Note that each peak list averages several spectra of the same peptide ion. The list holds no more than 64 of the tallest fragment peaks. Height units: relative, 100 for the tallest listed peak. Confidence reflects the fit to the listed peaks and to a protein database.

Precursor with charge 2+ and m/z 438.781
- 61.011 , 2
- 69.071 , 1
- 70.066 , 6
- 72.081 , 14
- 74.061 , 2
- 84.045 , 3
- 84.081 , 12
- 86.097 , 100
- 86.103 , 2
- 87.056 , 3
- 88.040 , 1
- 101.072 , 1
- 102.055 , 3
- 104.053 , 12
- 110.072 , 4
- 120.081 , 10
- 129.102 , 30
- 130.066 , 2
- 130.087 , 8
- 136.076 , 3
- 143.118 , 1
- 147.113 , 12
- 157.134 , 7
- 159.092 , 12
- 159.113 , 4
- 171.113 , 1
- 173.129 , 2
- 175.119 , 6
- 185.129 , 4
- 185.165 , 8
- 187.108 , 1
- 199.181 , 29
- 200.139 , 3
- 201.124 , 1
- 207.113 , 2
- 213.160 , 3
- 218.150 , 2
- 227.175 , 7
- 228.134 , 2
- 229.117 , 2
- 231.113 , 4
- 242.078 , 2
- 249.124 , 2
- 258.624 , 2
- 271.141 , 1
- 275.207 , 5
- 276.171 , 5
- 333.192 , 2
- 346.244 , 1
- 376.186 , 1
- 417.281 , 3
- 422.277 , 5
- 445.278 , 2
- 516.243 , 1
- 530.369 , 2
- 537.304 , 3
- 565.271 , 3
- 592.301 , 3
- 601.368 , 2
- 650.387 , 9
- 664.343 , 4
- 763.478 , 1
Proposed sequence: LIIDFKK
Reliability: 99%
Theoretical neutral mass: 875.5480 Da
Bonds covered: 6 of 6
Protein match: Putative glycosyltransferase WbbK (wbbK, P37751)
Organism: Escherichia coli
Peak assignments: imm(K-17) at 84.081; imm(L/I) at 86.097; imm(D) at 88.040; imm(F) at 120.081; y1-18 at 129.102; y1-17 at 130.087; y1 at 147.113; a2 at 199.181; internal-ID-28 at 201.124; b2 at 227.175; internal-ID at 229.117; y2 at 275.207; internal-FK at 276.171; internal-IDF at 376.186; y3 at 422.277; y4 at 537.304; y5 at 650.387; y6 at 763.478

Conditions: Sample organism: Escherichia coli. Fragmentation technique: HCD.